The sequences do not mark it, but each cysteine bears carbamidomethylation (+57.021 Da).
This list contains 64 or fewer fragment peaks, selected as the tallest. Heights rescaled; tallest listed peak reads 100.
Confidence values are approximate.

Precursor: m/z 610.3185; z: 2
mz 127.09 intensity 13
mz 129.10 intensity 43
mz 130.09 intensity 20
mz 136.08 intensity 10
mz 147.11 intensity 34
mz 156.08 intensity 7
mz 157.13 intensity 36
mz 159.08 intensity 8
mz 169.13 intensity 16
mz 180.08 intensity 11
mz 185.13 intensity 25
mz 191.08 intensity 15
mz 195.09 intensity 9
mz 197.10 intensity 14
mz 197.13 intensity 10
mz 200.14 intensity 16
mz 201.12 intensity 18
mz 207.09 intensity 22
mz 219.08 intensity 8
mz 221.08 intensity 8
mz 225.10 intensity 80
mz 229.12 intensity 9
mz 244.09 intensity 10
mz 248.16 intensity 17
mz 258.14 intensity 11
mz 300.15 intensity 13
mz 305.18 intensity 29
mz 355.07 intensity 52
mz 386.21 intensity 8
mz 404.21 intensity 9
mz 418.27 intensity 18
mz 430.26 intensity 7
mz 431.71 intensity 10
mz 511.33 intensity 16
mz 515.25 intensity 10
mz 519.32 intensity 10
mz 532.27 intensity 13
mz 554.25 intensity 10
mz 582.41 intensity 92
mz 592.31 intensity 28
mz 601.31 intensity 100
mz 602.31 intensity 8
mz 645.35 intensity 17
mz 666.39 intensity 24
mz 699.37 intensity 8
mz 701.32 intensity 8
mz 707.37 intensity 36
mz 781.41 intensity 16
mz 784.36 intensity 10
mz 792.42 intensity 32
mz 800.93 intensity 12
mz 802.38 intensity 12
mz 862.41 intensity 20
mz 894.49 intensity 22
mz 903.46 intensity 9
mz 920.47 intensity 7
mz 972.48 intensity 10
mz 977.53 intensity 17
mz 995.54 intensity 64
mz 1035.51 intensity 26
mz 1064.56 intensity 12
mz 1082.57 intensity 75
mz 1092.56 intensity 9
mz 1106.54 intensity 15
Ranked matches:
* HSTLDFTLGTK: almost certain, 99%
Modifications: none | Theoretical neutral mass: 1218.6245 Da | Precursor mass error: -1.6 ppm | Matched intensity: 51% | Bond coverage: 10 of 10 | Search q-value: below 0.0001 | Protein: Spermine synthase (Sms, A0A8C2LC58) | Protein positions: 6-16 | Observed mass: 1218.622 Da | Residues whose order the peaks leave open: none
Peaks accounted for:
- y1-H2O, 129.10
- y1-NH3, 130.09
- y1, 147.11
- int GT, 159.08
- a2, 197.10
- int LD-CO, 201.12
- b2-H2O, 207.09
- b2, 225.10
- int LD, 229.12
- y2, 248.16
- y3, 305.18
- y4, 418.27
- y5, 519.32
- b5, 554.25
- parent-H2O^2+, 601.31
- y6, 666.39
- b6, 701.32
- y7, 781.41
- b7-H2O, 784.36
- b7, 802.38
- y8, 894.49
- b9, 972.48
- y9-H2O, 977.53
- y9, 995.54
- y10-H2O, 1064.56
- y10, 1082.57

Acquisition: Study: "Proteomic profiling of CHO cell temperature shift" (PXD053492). Source species: Cricetulus griseus. Conditions of this sample: strain: CHO-K1 (monoclonal antibody producing); material: cells; medium: SFM-II; treatment: 37 °C (no shift). Digestion of the proteins employed trypsin. The mass spectrometer used was Orbitrap Eclipse, with HCD as the fragmentation method.